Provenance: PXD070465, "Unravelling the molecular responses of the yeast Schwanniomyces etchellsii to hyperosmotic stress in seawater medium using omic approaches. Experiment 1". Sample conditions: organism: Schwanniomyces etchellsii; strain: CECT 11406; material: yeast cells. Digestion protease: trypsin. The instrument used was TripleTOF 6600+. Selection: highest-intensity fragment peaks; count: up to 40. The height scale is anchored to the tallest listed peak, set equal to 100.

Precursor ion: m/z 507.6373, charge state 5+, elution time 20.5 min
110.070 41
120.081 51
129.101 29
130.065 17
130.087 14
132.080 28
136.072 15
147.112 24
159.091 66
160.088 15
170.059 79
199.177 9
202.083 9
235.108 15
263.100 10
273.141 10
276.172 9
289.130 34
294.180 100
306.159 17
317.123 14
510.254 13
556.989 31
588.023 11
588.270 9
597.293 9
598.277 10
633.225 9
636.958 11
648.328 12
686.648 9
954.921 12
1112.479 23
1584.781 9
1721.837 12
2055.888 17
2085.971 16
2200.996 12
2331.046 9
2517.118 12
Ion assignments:
147.112 → y1 +K
294.180 → y2 +F
510.254 → y4 +TD
1584.781 → y13
1721.837 → y14 +H
2085.971 → y17 +SNY
2200.996 → y18 +D
129.101 → y1-H2O
130.087 → y1-NH3
276.172 → y2-H2O
2331.046 → y19-NH3
633.225 → b5-NH3
1112.479 → b18-NH3²⁺
306.159 → a2
202.083 → int(SN)
235.108 → int(FS)
263.100 → int(FD)
110.070 → immonium H
120.081 → immonium F
159.091 → immonium W
Rank 1: WFDSNYHYVRPTFSHSTDFK
Reliability: probable
Modified residues: none
Chemical formula: C119H156N30O33
Calculated mass: 2533.1451 Da
Intensity explained: 57%
Bond coverage: 7 of 19
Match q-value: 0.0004
Precursor neutral mass: 2533.150 Da
Order not fixed by the main ion series: W1-F2, S4-Y6, Y8-S16, T17-D18